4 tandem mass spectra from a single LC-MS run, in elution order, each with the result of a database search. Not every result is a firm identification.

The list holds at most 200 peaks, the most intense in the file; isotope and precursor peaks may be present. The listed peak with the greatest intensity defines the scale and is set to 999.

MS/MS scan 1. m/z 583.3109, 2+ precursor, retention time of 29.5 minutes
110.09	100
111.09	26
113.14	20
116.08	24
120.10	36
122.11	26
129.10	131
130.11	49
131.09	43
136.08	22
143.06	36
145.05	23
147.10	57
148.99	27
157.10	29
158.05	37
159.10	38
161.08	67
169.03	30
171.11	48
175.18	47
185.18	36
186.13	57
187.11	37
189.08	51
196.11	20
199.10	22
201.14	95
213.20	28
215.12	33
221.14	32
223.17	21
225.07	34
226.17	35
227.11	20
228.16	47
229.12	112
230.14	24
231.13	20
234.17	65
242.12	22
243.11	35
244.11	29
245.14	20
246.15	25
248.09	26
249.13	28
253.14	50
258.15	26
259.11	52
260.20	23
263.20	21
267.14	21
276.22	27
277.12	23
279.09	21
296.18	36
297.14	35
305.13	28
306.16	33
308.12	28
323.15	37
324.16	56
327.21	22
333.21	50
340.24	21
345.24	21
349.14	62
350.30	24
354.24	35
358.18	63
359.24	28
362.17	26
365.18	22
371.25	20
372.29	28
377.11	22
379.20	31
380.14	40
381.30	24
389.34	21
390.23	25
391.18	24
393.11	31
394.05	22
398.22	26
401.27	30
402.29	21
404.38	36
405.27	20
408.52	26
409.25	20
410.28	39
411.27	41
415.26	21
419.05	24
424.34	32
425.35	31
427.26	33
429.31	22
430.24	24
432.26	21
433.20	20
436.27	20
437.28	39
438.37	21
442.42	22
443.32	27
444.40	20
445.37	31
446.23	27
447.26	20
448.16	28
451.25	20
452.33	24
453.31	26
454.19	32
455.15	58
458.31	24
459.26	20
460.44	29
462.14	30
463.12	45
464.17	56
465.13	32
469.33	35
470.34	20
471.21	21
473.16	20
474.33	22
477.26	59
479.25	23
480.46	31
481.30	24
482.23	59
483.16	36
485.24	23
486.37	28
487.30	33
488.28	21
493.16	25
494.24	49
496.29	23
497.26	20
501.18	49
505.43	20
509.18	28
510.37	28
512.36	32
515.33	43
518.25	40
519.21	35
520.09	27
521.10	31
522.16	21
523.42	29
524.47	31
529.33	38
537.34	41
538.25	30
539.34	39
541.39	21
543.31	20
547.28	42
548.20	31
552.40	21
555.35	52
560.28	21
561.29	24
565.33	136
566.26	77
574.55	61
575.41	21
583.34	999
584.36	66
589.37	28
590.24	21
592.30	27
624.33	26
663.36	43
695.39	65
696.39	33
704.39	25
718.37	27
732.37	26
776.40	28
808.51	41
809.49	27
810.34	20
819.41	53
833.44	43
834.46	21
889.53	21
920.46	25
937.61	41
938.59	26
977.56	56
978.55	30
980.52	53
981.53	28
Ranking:
1. VEEIAFKN[Deamidated]SK [confident]
Modified residues: deamidation on N8
Elemental formula: C52H84N12O18
Calculated monoisotopic mass: 1164.6027 Da
Share of listed intensity explained: 13%
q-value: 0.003
Measured neutral mass: 1164.607 Da
Explained peaks: 120.10 (imm F); 129.10 (y1-H2O+); 147.10 (y1+); 201.14 (a2+); 229.12 (b2+); 234.17 (y2+); 349.14 (y3+); 358.18 (b3+); 471.21 (b4+); 477.26 (y4+); 574.55 (precursor-H2O++); 624.33 (y5+); 695.39 (y6+); 696.39 (y6+ iso1); 808.51 (y7+); 809.49 (y7+ iso1); 937.61 (y8+); 938.59 (y8+ iso1)

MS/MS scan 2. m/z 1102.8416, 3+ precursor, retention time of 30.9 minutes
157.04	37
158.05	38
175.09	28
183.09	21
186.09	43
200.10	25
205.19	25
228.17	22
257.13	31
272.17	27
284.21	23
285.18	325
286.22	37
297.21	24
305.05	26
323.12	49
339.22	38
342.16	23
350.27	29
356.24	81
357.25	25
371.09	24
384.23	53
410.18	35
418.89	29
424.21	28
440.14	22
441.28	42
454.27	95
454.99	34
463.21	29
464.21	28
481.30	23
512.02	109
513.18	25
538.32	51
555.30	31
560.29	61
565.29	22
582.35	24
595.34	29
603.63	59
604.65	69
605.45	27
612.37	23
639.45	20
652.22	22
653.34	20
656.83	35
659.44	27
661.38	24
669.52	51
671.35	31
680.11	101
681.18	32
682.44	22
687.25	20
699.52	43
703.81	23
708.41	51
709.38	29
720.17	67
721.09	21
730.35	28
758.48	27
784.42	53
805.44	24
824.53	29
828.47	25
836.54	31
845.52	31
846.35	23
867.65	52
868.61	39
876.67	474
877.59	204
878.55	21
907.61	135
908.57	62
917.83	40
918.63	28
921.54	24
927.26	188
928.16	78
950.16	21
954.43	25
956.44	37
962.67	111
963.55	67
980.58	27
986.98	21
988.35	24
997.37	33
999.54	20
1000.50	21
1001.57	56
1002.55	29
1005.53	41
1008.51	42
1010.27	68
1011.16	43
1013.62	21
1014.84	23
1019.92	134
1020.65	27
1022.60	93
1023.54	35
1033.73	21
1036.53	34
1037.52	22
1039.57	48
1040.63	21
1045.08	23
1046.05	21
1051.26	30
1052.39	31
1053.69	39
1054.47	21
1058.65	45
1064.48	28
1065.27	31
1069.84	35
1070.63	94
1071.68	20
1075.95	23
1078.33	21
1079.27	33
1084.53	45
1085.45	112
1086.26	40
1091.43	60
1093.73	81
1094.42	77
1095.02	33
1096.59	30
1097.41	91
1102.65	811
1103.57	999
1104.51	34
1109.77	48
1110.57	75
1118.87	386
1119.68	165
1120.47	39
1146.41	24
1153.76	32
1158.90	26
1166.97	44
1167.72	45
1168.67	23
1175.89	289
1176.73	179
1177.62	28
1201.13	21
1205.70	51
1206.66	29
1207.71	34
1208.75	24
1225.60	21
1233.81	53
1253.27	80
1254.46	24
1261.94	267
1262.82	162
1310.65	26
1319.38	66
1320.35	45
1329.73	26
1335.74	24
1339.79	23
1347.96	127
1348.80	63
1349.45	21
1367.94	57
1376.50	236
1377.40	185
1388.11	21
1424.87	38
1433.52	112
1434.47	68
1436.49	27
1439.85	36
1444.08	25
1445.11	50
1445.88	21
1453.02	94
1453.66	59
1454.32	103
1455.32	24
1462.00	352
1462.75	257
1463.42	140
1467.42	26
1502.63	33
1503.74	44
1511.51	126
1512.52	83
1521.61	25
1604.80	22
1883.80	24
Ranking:
1. VGQVGNGGDGDNPTN[Deamidated]ATPSETEADDAHGLTRPR [tentative]
2. VGQVGNGGDGDN[Deamidated]PTNATPSETEADDAHGLTRPR [doubtful]
Measured neutral mass: 3305.503 Da
Explained peaks (best match): 158.05 (y1-NH3+); 175.09 (y1+); 257.13 (a3+); 272.17 (y2+); 285.18 (b3+); 356.24 (a4+); 384.23 (b4+); 441.28 (b5+); 454.27 (y8++); 512.02 (y9++); 538.32 (b6-NH3+); 555.30 (b6+); 612.37 (b7+); 699.52 (y6+); 836.54 (y7+); 867.65 (y16-H2O++); 876.67 (y16++); 907.61 (y8+); 908.57 (y8+ iso1); 927.26 (y17++); 956.44 (b11+); 962.67 (y18++); 1005.53 (y9-NH3+); 1008.51 (y30+++); 1019.92 (y19++); 1022.60 (y9+); 1023.54 (y9+ iso1); 1052.39 (b12-H2O+); 1070.63 (y20++ or b12+); 1085.45 (b23++); 1118.87 (y21++); 1175.89 (y22++); 1233.81 (y23++); 1253.27 (y24-H2O++); 1261.94 (y24++); 1347.96 (y26++); 1376.50 (y27++); 1433.52 (y28++); 1462.00 (y29++); 1511.51 (y30++)

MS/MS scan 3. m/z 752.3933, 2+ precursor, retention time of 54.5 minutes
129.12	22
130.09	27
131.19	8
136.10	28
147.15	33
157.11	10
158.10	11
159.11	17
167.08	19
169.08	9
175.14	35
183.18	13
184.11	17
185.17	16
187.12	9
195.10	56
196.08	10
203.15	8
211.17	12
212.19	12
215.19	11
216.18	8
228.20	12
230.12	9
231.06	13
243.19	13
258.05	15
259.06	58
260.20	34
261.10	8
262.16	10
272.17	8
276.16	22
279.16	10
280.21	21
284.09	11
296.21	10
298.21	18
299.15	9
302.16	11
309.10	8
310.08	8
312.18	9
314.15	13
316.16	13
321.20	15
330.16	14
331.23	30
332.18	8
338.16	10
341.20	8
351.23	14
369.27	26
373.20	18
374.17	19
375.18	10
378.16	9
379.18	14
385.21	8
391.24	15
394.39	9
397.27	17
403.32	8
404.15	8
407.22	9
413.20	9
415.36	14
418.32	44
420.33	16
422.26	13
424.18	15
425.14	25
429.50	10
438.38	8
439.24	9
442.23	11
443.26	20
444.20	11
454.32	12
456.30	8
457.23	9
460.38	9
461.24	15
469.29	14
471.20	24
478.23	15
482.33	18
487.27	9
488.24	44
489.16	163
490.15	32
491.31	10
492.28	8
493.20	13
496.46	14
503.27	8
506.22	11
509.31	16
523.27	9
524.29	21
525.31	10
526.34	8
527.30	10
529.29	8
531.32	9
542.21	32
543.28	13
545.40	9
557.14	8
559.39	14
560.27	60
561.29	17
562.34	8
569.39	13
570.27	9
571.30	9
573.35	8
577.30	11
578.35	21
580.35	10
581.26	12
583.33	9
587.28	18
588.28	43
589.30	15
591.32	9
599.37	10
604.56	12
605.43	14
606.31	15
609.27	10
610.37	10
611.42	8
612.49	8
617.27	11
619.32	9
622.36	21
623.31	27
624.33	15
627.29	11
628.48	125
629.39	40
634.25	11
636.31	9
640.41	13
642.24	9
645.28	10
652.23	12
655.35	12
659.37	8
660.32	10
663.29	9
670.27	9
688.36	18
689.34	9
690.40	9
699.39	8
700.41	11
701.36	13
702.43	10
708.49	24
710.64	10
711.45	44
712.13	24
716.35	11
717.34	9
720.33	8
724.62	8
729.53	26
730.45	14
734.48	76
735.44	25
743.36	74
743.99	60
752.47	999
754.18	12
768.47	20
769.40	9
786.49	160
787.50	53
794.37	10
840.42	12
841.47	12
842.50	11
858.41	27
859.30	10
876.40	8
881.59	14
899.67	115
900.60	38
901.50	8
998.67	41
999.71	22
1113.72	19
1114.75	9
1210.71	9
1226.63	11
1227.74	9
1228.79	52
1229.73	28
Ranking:
1. QM[Oxidation]N[Deamidated]DVLGTPLSALK [confident]
Modified residues: oxidation on M2 and deamidation on N3
Elemental formula: C64H110N16O23S
Calculated monoisotopic mass: 1502.7650 Da
Share of listed intensity explained: 37%
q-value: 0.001
Measured neutral mass: 1502.772 Da
Explained peaks: 129.12 (y1-H2O+); 130.09 (y1-NH3+); 147.15 (y1+); 243.19 (y2-NH3+); 258.05 (b2-H2O+); 259.06 (b2-NH3+); 260.20 (y2+); 276.16 (b2+); 331.23 (y3+); 373.20 (b3-H2O+); 374.17 (b3-NH3+); 391.24 (b3+); 418.32 (y4+); 478.23 (a4+); 488.24 (b4-H2O+); 489.16 (b4-NH3+); 490.15 (b4-NH3+ iso1); 506.22 (b4+); 531.32 (y5+); 577.30 (a5+); 587.28 (b5-H2O+); 588.28 (b5-NH3+); 589.30 (b5-NH3+ iso1); 628.48 (y6+); 629.39 (y6+ iso1); 688.36 (y13++); 690.40 (a6+); 700.41 (b6-H2O+); 701.36 (b6-NH3+); 711.45 (y7-H2O+); 729.53 (y7+); 730.45 (y7+ iso1); 743.36 (precursor-H2O++); 768.47 (y8-H2O+); 769.40 (y8-H2O+ iso1); 786.49 (y8+); 787.50 (y8+ iso1); 858.41 (b8-H2O+); 859.30 (b8-H2O+ iso1); 876.40 (b8+); 881.59 (y9-H2O+); 899.67 (y9+); 900.60 (y9+ iso1); 998.67 (y10+); 999.71 (y10+ iso1); 1113.72 (y11+); 1114.75 (y11+ iso1); 1210.71 (y12-H2O+); 1226.63 (b12-H2O+); 1227.74 (b12-H2O+ iso1); 1228.79 (y12+); 1229.73 (y12+ iso1)

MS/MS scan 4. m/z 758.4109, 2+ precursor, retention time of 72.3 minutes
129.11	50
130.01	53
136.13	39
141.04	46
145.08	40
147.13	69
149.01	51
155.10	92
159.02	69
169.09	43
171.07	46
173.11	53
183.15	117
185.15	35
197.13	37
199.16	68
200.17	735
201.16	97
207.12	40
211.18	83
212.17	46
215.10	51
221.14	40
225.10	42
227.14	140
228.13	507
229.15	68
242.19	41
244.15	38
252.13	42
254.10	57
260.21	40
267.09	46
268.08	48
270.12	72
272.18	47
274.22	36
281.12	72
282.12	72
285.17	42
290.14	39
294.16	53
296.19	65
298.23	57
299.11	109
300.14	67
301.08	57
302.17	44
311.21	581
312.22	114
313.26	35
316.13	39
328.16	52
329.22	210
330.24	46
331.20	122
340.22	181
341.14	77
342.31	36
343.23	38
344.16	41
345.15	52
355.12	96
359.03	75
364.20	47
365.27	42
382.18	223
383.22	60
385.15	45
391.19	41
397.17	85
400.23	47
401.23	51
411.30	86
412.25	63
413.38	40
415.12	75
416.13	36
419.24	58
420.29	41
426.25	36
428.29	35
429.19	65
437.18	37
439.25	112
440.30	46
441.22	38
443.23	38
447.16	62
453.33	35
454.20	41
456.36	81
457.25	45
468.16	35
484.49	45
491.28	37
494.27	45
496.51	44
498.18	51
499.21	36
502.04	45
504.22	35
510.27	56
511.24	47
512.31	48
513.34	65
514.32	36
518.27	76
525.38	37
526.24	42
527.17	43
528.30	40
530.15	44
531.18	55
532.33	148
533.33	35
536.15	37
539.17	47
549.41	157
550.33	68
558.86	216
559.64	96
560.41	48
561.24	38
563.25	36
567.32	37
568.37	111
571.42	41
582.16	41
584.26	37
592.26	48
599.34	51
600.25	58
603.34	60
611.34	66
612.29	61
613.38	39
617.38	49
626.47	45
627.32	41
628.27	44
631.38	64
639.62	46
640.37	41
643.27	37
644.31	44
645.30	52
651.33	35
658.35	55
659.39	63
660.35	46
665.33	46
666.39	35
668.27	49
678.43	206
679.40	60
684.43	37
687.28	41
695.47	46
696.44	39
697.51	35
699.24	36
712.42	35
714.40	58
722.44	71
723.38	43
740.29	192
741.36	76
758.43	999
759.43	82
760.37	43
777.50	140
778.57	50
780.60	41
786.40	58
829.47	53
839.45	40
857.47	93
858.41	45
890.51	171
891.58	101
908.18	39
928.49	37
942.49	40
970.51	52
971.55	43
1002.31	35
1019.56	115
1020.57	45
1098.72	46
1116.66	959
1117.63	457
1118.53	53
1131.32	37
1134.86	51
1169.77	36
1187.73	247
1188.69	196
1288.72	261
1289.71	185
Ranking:
1. NLTAPELVEW[Dioxidation]ALK [fairly confident]
Modified residues: dioxidation on W10
Elemental formula: C69H110N16O22
Calculated monoisotopic mass: 1514.7981 Da
Share of listed intensity explained: 40%
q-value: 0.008
Measured neutral mass: 1514.807 Da
Explained peaks: 147.13 (y1+); 200.17 (a2+); 211.18 (b2-NH3+); 228.13 (b2+); 260.21 (y2+); 311.21 (b3-H2O+); 329.22 (b3+); 331.20 (y3+); 382.18 (b4-H2O+); 400.23 (b4+); 532.33 (y4-NH3+); 533.33 (y4-NH3+ iso1); 549.41 (y4+); 550.33 (y4+ iso1); 558.86 (y9++); 678.43 (y5+); 679.40 (y5+ iso1); 722.44 (b7-NH3+); 723.38 (b7-NH3+ iso1); 777.50 (y6+); 778.57 (y6+ iso1); 890.51 (y7+); 891.58 (y7+ iso1); 1019.56 (y8+); 1020.57 (y8+ iso1); 1116.66 (y9+); 1117.63 (y9+ iso1); 1187.73 (y10+); 1188.69 (y10+ iso1); 1288.72 (y11+); 1289.71 (y11+ iso1)

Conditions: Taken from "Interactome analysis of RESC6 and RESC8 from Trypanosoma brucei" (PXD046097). Derived from Trypanosoma brucei. The sample: strain: procyclic form 29-13; material: mitochondrial extract; extract: streptavidin pulldown of biotinylated proteins; genotype: RESC6-TurboID, RESC14 RNAi. Protease used: trypsin. Fragmentation: HCD; instrument: Orbitrap Fusion Lumos. Low-resolution MS/MS; allow 0.5 m/z on fragment masses.